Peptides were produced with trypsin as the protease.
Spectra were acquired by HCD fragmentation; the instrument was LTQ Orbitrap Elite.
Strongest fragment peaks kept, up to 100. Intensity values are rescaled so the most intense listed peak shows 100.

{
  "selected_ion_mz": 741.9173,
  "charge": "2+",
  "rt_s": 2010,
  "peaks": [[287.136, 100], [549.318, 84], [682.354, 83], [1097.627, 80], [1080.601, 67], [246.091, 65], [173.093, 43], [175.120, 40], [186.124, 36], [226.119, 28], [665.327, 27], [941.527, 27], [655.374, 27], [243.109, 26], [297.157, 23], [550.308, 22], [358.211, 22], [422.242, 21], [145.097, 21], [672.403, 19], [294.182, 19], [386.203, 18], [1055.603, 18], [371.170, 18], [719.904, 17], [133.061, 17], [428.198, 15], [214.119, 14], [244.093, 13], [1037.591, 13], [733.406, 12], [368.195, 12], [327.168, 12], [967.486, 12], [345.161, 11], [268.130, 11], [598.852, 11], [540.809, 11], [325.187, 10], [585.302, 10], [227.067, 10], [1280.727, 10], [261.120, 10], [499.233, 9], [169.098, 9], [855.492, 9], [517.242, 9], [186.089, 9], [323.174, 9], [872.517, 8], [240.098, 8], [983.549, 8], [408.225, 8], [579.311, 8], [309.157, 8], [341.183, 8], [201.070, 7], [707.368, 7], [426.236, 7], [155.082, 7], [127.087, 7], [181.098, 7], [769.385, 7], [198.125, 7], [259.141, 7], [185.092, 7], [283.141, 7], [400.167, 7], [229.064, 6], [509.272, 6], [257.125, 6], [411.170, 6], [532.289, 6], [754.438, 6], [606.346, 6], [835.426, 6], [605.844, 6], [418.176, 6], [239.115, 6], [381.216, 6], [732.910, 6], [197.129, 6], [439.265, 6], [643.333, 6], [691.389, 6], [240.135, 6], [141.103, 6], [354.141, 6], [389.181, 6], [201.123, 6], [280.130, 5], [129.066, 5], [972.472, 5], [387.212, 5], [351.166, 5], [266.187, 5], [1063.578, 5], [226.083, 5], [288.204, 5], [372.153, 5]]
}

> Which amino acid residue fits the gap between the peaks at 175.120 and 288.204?
The spacing comes out at 113.084. That corresponds to leucine or isoleucine (L/I), residue mass 113.084.

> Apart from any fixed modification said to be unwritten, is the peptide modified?
No modification to report.

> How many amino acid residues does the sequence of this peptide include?
The peptide is 13 residues long.

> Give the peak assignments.
145.10 a2, 155.08 b2-H2O, 173.09 b2, 175.12 y1, 259.14 a3, 287.14 b3, 288.20 y2, 309.16 int. PQT-H2O, 325.19 int. VPQ, 327.17 int. PQT, 358.21 a4, 368.20 b4-H2O, 386.20 b4, 426.24 int. VPQT, 540.81 y9-NH3²⁺, 549.32 y9²⁺, 598.85 y10²⁺, 655.37 y5-NH3, 672.40 y5, 691.39 y12²⁺, 732.91 parent-H2O²⁺, 733.41 parent-NH3²⁺, 754.44 y6-NH3, 855.49 y7-NH3, 872.52 y7, 983.55 y8-NH3, 1080.60 y9-NH3, 1097.63 y9

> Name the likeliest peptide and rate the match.
  TANVPQTVPMRLR - 99%

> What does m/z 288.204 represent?
Identity of m/z 288.204: y2 - the last 2 residues (LR), charge 1+.